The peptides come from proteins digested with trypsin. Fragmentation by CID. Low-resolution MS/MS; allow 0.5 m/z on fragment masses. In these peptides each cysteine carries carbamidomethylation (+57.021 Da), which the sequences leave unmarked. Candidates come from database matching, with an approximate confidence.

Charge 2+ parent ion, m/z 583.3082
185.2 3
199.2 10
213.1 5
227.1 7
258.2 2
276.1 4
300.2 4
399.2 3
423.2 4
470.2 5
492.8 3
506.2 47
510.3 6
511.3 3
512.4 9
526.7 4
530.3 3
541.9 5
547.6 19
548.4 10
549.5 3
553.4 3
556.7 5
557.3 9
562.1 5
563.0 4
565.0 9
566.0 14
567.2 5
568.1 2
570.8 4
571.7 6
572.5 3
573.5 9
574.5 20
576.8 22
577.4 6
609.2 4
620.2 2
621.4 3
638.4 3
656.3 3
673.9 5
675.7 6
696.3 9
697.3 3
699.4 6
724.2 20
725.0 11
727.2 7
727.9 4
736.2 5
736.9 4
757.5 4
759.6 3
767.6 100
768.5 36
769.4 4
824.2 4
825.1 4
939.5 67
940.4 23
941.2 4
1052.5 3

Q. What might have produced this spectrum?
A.
1. LLGDASVSFEK | confident, 99%

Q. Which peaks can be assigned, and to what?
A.
| m/z | ion |
|---|---|
| 767.6 | y7 |
| 939.5 | y9 |
| 768.5 | y7 13C |
| 940.4 | y9 13C |
| 574.5 | p-H2O^2 |
| 199.2 | a2 |
| 696.3 | y6 |
| 557.3 | b6 |
| 227.1 | b2 |
| 510.3 | y4 |
| 609.2 | y5 |
| 423.2 | y3 |
| 276.1 | y2 |
| 399.2 | b4 |
| 638.4 | b7-H2O |
| 656.3 | b7 |
| 697.3 | y6 13C |
| 1052.5 | y10 |
| 511.3 | y4 13C |
| 258.2 | y2-H2O |

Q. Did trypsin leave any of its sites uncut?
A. Missed sites: 0.